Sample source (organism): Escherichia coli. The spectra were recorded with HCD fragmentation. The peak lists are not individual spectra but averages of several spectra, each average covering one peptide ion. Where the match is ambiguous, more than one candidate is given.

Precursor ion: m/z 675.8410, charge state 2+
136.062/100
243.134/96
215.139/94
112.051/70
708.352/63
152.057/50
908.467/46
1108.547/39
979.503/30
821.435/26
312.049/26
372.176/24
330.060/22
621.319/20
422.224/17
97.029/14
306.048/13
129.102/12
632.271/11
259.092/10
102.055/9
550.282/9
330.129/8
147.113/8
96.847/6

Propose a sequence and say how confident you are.
LEEASLSAQSSTK [near certain]

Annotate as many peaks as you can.
102.06: imm(E), 129.10: y1-18, 147.11: y1, 215.14: a2, 243.13: b2, 259.09: int(EE), 330.13: int(EEA), 372.18: b3, 422.22: y4, 550.28: y5, 621.32: y6, 708.35: y7, 821.44: y8, 908.47: y9, 979.50: y10, 1108.55: y11

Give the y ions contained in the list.
y1, y4, y5, y6, y7, y8, y9, y10 and y11.

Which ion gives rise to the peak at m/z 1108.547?
Peak m/z 1108.547 -> y11: the last 11 residues (EASLSAQSSTK), charge 1+.

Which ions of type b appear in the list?
b2 and b3.